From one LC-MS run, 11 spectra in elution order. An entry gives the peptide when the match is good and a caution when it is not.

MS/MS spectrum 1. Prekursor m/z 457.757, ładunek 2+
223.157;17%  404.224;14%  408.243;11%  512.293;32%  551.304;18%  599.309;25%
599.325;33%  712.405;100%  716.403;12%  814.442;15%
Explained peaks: y4 (512.293) | y5 +S (599.325) | y6 +I (712.405) | y3-NH3 (408.243)
Best match: TTISSHLR
Est. probability: 90%
Molecular formula: C38H67N13O13
Species: Flavobacterium johnsoniae
Precursor neutral mass: 913.499 Da

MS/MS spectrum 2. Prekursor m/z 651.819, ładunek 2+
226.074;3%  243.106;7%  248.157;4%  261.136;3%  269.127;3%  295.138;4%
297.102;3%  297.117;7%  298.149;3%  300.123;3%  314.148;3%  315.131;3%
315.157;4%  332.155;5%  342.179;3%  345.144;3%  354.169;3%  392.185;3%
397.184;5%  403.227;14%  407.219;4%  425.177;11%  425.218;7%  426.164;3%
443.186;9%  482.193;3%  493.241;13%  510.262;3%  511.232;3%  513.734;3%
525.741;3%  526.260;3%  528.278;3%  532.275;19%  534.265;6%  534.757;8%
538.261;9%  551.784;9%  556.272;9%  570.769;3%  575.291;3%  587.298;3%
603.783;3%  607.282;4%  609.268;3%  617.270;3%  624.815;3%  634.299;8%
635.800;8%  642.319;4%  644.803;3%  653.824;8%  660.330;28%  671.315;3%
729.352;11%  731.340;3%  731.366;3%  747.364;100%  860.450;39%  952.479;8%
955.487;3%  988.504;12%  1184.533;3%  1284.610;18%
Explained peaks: y3 +LDR (403.227) | y4 +E (532.275) | y5 +Q (660.330) | y6 +S (747.364) | y7 +L (860.450) | y8 +Q (988.504) | y9 2+ +N (551.784) | y10 2+ +A (587.298) | b3 +EAN (315.131) | b4 +Q (443.186) | b5 +L (556.272) | y5-H2O (642.319) | y6-H2O (729.352) | b3-H2O (297.117) | b4-H2O (425.177) | b4-NH3 (426.164) | b5-H2O (538.261) | a5 (528.278) | int. ANQ (314.148) | int. SQE (345.144)
Best match: EANQLSQELDR
Est. probability: 99%
Molecular formula: C52H87N17O22
Precursor neutral mass: 1301.623 Da

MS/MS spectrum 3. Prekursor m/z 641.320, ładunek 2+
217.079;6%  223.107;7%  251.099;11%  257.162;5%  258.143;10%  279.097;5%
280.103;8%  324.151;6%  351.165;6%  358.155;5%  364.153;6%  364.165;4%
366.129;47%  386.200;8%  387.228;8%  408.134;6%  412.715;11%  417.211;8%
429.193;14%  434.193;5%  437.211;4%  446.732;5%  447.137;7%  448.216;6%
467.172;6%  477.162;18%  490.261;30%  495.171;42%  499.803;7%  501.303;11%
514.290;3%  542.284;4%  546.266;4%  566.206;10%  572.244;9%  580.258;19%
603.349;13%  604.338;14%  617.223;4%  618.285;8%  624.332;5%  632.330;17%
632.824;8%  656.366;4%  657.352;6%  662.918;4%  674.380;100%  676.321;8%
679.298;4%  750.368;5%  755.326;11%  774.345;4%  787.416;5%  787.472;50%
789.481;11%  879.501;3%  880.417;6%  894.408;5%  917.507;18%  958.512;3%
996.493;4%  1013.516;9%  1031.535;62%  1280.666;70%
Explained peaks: y4 (490.261) | y5 +L (603.349) | y6 +A (674.380) | y7 +I (787.472) | y9 +DE (1031.535) | b2 +SY (251.099) | b3 +D (366.129) | b4 +E (495.171) | b6 +IA (679.298) | y2-H2O (257.162) | y2-NH3 (258.143) | y3-NH3 (386.200) | y6-H2O (656.366) | y6-NH3 (657.352) | y9-H2O (1013.516) | b4-H2O (477.162) | a2 (223.107) | int. YD (279.097)
Best match: SYDEIALSQQK
Est. probability: 99%
Molecular formula: C55H88N14O21
Species: Flavobacterium johnsoniae
Precursor neutral mass: 1280.625 Da

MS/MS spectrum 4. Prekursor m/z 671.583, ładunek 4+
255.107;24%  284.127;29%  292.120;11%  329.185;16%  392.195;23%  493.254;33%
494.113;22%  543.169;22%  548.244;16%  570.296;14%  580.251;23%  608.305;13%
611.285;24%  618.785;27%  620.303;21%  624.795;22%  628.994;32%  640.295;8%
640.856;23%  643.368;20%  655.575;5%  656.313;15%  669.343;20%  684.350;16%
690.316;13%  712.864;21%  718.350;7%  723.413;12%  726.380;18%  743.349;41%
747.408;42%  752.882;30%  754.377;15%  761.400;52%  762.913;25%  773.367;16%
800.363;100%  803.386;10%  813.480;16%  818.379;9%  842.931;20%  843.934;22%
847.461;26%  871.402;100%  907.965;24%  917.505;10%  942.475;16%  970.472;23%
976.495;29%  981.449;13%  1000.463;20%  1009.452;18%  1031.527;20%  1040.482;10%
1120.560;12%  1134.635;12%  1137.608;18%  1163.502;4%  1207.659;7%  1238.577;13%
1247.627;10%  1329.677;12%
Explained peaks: y4 (493.254) | y5 +Y (656.313) | y6 +S (743.349) | y7 +G (800.363) | y8 +A (871.402) | b12 2+ (669.343) | b14 2+ +IA (761.400) | b15 2+ +Y (842.931) | b17 2+ +QA (942.475) | y9-H2O (981.449) | b14-NH3 2+ (752.882)
Best match: VTKKPYETFGGEIAYQAGSYGFNR
Est. probability: 90%
Molecular formula: C123H179N31O37
Species: Flavobacterium johnsoniae
Precursor neutral mass: 2682.303 Da

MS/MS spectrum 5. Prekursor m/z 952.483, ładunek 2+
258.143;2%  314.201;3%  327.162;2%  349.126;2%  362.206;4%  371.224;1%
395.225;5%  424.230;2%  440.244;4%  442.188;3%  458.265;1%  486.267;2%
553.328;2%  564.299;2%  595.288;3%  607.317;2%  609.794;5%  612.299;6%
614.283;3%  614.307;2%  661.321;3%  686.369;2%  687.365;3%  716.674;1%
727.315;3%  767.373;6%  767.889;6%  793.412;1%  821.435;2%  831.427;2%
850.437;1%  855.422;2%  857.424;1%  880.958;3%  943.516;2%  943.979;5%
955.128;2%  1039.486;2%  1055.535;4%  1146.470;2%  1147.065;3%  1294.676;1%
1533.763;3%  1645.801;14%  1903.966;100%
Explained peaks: y3 +NTK (362.206) | y5 +YS (612.299) | y6 +D (727.315) | y7 +K (855.422) | y9 +SI (1055.535) | y10 2+ +Y (609.794) | y13 +SLD (1533.763) | y13 2+ (767.373) | b3 +SGL (258.143) | b4 +I (371.224) | b5 +S (458.265) | b7 +LD (686.369) | b5-H2O (440.244) | b6-H2O (553.328) | b8-H2O (831.427) | parent-NH3 2+ (943.979) | parent (1903.966)
Best match: SGLISLDYSIKDYSNTK
Est. probability: 99%
Molecular formula: C84H134N20O30
Species: Flavobacterium johnsoniae
Precursor neutral mass: 1902.951 Da

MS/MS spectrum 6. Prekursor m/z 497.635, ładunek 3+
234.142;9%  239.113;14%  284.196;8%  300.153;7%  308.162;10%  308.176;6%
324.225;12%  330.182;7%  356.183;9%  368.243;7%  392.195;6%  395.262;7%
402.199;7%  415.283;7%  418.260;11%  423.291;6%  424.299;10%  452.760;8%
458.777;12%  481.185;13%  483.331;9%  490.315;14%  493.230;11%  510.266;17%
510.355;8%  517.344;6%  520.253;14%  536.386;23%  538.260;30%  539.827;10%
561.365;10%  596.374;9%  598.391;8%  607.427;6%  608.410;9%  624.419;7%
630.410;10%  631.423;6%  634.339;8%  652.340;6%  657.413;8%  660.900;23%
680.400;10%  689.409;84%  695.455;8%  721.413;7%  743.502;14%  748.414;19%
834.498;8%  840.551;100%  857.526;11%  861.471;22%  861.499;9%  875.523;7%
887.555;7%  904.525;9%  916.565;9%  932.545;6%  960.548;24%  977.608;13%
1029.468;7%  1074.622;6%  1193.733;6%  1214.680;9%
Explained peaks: y2 +SK (234.142) | y4 +LA (418.260) | y5 +V (517.344) | y6 +L (630.410) | y7 +I (743.502) | y8 +P (840.551) | y9 +H (977.608) | y10 2+ +T (539.827) | y11 2+ +I (596.374) | y12 2+ +E (660.900) | y13 2+ +G (689.409) | b3 +LGE (300.153) | b8 (861.471) | y13-H2O 2+ (680.400) | int. VLA (284.196) | int. PIL (324.225) | int. PILV (423.291)
Best match: LGEITHPILVLASK
Est. probability: 99%
Molecular formula: C69H119N17O19
Species: Flavobacterium johnsoniae
Precursor neutral mass: 1489.883 Da

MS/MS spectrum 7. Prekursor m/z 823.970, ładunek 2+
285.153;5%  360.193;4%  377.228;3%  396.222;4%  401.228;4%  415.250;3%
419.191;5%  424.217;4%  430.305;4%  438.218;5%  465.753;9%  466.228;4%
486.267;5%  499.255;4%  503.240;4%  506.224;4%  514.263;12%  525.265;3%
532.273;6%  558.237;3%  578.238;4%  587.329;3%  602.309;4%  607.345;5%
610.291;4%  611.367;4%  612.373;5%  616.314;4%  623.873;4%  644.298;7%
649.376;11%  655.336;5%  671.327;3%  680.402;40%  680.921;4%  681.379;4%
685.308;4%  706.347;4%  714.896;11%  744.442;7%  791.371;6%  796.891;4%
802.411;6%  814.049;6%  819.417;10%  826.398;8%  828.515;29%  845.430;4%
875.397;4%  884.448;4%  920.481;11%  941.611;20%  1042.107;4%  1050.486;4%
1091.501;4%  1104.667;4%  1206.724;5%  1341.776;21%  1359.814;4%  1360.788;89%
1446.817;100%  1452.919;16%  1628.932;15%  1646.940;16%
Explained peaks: y4 (430.305) | y8 (828.515) | y9 +I (941.611) | y10 +Y (1104.667) | y13 +PGT (1359.814) | y13 2+ (680.402) | y14 +S (1446.817) | b7 (706.347) | b8 +I (819.417) | b9 +T (920.481) | y13-H2O (1341.776) | y14-H2O 2+ (714.896) | b5-H2O (424.217) | b6-H2O (525.265) | parent (1646.940)
Best match: SISPGTYITPTVLVAK
Est. probability: 90%
Molecular formula: C76H127N17O23
Precursor neutral mass: 1645.925 Da

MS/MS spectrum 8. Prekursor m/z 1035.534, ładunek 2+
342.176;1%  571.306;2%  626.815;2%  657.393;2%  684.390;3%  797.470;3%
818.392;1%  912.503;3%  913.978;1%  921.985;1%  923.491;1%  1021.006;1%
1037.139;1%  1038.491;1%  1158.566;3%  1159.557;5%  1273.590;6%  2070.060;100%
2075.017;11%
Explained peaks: y10 (1158.566) | y11 +D (1273.590) | b5 (571.306) | b6 +I (684.390) | b7 +L (797.470) | b8 +D (912.503) | parent (2070.060)
Best match: VEKDVILDPYLGMFSTSR
Est. probability: 60%
Precursor neutral mass: 2069.053 Da

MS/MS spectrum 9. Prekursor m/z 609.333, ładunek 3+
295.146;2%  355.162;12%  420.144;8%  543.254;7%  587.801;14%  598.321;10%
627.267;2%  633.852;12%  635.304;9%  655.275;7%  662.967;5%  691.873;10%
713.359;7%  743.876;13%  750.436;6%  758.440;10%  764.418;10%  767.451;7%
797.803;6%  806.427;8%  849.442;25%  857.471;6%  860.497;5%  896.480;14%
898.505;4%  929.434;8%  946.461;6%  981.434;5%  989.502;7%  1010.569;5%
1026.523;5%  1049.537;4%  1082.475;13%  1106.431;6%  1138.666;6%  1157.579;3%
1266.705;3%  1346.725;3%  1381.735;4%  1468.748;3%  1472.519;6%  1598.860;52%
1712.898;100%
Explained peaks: y6 (767.451) | y7 +E (896.480) | y10 +EKL (1266.705) | y10 2+ (633.852) | y12 2+ +FN (764.418) | y13 +A (1598.860) | y14 +N (1712.898) | b5-NH3 (543.254) | int. FF (295.146)
Best match: INAFNEKLENLFFVK
Est. probability: 90%
Molecular formula: C87H132N20O23
Species: Flavobacterium johnsoniae
Precursor neutral mass: 1824.977 Da

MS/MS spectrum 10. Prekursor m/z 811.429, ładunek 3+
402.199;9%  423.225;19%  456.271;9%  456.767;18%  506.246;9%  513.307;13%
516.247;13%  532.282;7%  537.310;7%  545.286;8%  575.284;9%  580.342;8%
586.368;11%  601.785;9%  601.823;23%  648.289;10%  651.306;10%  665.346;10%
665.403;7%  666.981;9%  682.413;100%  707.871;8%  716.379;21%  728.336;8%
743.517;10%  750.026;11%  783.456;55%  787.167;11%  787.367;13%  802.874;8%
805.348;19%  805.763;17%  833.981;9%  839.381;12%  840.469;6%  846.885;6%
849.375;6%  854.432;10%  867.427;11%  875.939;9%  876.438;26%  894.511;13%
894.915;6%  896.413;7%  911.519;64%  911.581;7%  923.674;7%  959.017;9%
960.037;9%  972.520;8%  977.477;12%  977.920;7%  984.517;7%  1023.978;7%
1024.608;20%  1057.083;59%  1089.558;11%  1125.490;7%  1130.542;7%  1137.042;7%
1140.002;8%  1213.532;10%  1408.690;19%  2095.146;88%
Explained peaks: y6 (682.413) | y7 +T (783.456) | y8 +Q (911.519) | y8 2+ (456.271) | y9 +L (1024.608) | y17 2+ (833.981) | y19 2+ +YS (959.017) | y21 2+ +PV (1057.083) | b5 (516.247) | b12 (1125.490) | b15 +LGL (1408.690) | y8-NH3 (894.511) | y21-H2O (2095.146) | b8-H2O (805.348) | parent-NH3 3+ (805.763) | int. PPLD (423.225) | int. PVYSGA (575.284)
Best match: DGFPVYSGASSGLGLLQTPPLDLK
Est. probability: 90%
Molecular formula: C111H174N26O35
Species: Flavobacterium johnsoniae
Precursor neutral mass: 2431.265 Da

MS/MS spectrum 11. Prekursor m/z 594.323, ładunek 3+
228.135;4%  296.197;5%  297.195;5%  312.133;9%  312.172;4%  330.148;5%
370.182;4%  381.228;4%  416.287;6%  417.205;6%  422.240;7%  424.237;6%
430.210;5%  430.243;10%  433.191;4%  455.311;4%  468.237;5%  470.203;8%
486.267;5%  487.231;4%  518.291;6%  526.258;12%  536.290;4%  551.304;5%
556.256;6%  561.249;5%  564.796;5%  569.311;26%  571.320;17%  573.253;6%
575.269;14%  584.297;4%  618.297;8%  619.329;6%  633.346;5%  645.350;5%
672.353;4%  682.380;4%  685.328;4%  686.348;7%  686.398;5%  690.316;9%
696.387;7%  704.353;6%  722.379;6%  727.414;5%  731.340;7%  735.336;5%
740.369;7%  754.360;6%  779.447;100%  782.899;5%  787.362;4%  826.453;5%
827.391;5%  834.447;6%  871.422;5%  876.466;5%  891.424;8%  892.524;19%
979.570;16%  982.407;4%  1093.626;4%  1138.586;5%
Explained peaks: y4 (422.240) | y5 +F (569.311) | y6 +I (682.380) | y7 +P (779.447) | y8 +L (892.524) | y9 +S (979.570) | b6 (575.269) | y13-NH3 2+ (696.387) | b9-H2O (871.422) | int. MANL (430.210)
Best match: AMLGMANLSLPIFAGFK
Est. probability: 90%
Molecular formula: C83H133N19O20S2
Species: Flavobacterium johnsoniae
Precursor neutral mass: 1779.947 Da

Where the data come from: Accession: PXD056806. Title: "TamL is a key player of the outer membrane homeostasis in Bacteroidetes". Taxon: Flavobacterium johnsoniae. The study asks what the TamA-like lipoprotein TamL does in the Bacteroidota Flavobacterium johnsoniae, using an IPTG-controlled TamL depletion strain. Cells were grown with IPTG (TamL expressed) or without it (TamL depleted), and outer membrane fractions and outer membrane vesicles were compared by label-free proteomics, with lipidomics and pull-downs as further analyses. Sample details: medium: CYE medium. Protease used: trypsin. The data come from timsTOF Pro.